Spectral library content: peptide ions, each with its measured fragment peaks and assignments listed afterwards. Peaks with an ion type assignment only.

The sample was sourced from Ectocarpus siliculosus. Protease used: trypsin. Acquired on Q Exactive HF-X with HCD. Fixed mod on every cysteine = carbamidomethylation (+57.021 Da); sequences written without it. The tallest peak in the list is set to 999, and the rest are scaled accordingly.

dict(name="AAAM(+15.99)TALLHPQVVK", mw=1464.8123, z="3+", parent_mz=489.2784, peakList=[(101.0712, 131, "immonium Q"), (110.0716, 539, "immonium H"), (115.0868, 854, "a2"), (129.1024, 943, "y1-18"), (130.0862, 408, "y1-17"), (143.0815, 999, "b2"), (147.1127, 755, "y1"), (214.1189, 262, "b3"), (246.1809, 173, "y2"), (325.1872, 162, "int(PQV)"), (502.8161, 164, "y9^2+"), (544.3357, 147, "y10-18^2+"), (553.3417, 368, "y10^2+"), (570.3638, 723, "y5"), (662.3732, 137, "y12^2+"), (707.4241, 265, "y6"), (820.4977, 161, "y7"), (933.5854, 169, "y8")])
Estimated probability: 99%